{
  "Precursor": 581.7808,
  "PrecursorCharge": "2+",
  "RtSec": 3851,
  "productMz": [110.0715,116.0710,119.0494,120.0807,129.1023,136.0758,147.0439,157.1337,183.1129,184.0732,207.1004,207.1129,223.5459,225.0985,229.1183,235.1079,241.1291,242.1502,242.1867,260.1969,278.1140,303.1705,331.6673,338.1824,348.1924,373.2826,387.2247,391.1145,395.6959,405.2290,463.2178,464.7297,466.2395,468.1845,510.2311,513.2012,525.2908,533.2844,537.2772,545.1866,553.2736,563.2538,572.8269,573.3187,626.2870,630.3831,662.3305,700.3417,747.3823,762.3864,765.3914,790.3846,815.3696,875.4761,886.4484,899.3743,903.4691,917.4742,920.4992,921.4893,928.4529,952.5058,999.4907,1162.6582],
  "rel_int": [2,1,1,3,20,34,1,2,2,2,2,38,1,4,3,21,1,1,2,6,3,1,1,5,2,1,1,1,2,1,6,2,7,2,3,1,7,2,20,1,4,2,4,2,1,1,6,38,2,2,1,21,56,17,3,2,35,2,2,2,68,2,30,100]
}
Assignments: 136.0758 (imm(Y)) | 207.1129 (a2) | 229.1183 (LD internal) | 235.1079 (b2) | 338.1824 (y2) | 348.1924 (b3) | 463.2178 (b4) | 464.7297 (y7++) | 466.2395 (y3) | 537.2772 (y4) | 626.2870 (b5) | 700.3417 (y5) | 815.3696 (y6) | 928.4529 (y7) | 999.4907 (y8)
Putative IDs:
1) YALDYAQRY, firm
Formula: C54H75N13O16; Intensity explained: 53%; Precursor neutral mass: 1161.547 Da; Residues whose order the peaks leave open: R8-Y9

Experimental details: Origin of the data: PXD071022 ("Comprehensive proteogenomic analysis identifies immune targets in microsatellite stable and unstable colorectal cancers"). Organism(s): Homo sapiens. Sample conditions: material: primary tumor tissue (colon); clinical group: colorectal adenocarcinoma; extract: HLA class I peptides (W6/32 immunoprecipitation). The samples were not digested with a protease. The instrument in this experiment was Orbitrap Ascend.